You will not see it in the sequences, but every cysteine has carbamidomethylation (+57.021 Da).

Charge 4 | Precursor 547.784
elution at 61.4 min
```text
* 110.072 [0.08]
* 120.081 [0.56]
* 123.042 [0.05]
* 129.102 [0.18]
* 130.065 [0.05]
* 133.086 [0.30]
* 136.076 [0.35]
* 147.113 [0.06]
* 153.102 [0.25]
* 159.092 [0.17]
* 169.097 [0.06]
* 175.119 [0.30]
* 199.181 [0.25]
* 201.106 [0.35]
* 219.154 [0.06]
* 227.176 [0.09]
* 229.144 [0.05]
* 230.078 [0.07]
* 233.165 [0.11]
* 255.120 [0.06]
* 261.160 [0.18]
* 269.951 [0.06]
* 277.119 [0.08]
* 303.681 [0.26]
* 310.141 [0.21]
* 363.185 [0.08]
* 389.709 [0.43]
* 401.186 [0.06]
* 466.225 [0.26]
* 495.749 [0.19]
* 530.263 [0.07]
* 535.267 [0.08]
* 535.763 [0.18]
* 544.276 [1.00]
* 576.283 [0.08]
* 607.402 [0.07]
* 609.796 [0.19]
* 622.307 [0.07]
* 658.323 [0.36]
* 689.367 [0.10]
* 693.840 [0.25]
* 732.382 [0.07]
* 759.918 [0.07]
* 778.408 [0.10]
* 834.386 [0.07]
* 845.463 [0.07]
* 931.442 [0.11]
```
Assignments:
* 110.072 = Imm-H
* 120.081 = Imm-F
* 136.076 = Imm-Y
* 159.092 = Imm-W
* 169.097 = int. AP
* 175.119 = y1
* 199.181 = int. LI-CO
* 227.176 = int. LI
* 233.165 = a2
* 261.160 = b2
* 277.119 = int. FE
* 310.141 = int. PPD
* 363.185 = y8^3
* 389.709 = y5^2
* 495.749 = y7^2
* 535.267 = y8-H2O^2
* 535.763 = y8-NH3^2
* 544.276 = y8^2
* 576.283 = b4
* 609.796 = y9^2
* 658.323 = y10^2
* 689.367 = b5
* 693.840 = y11^2
* 778.408 = y5
Top candidate: LFEWLIAPMPPDHFYRR (99%)
Chemical formula: C106H150N26O23S
Monoisotopic mass: 2187.1088 Da
Backbone bonds with an ion: 10 of 16
Species: Homo sapiens
Neutral mass: 2187.107 Da
Order taken from the database: L1-F2, E3-W4, P11-D12, H13-R16

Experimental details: Recorded for this sample: material: SDS-PAGE gel band of immunoprecipitate; treatment: immunoprecipitation with monoclonal antibody; extract: antibody pull-down, in-gel digest. enzyme=trypsin. The fragmentation method was HCD.